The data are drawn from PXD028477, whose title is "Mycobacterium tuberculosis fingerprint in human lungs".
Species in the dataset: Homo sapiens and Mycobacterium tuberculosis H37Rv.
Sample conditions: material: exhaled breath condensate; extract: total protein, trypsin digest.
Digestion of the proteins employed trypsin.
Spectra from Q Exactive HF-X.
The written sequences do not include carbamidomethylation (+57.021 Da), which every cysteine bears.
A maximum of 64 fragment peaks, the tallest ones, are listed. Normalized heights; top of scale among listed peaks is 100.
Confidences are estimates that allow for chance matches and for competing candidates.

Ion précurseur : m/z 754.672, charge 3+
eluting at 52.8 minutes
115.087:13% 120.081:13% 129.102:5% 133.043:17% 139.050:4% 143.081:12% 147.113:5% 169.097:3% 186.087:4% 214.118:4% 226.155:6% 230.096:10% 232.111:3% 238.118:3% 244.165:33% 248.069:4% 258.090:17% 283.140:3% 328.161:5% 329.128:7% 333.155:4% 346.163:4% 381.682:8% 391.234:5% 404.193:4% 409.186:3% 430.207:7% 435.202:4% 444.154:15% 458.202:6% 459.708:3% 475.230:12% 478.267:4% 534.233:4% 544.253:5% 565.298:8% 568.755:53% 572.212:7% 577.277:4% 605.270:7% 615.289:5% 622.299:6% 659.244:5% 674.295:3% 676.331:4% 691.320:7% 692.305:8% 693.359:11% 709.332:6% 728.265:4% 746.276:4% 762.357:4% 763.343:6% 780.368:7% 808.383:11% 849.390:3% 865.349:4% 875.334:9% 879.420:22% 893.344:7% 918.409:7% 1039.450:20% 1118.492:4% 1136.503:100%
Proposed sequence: AAANFFSASCVPCADQSSFPK
How sure: 99%
Molecular formula: C98H144N26O32S2 | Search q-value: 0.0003 | Organism: Bos taurus | Precursor neutral mass: 2260.994 Da | Stretches of unproven order: S9-V11
Peak labels: {"a2": 115.087, "imm(F)": 120.081, "y1-H2O": 129.102, "imm(C(cam))": 133.043, "b2": 143.081, "y1": 147.113, "int AN": 186.087, "b3": 214.118, "y2-H2O": 226.155, "int PC-CO": 230.096, "y2": 244.165, "int SC": 248.069, "int PC": 258.090, "b4": 328.161, "int PCA": 329.128, "int ANF": 333.155, "y3": 391.234, "int AANF": 404.193, "int NFF": 409.186, "int PCAD": 444.154, "b5-NH3": 458.202, "b5": 475.230, "y4": 478.267, "y5": 565.298, "y10++": 568.755, "int PCADQ": 572.212, "b6-NH3": 605.270, "b6": 622.299, "int PCADQS": 659.244, "y6-NH3": 676.331, "b7-H2O": 691.320, "b7-NH3": 692.305, "y6": 693.359, "b7": 709.332, "b8-H2O": 762.357, "b8-NH3": 763.343, "b8": 780.368, "y7": 808.383, "b9-H2O": 849.390, "y8": 879.420, "y9": 1039.450, "y10-H2O": 1118.492, "y10": 1136.503}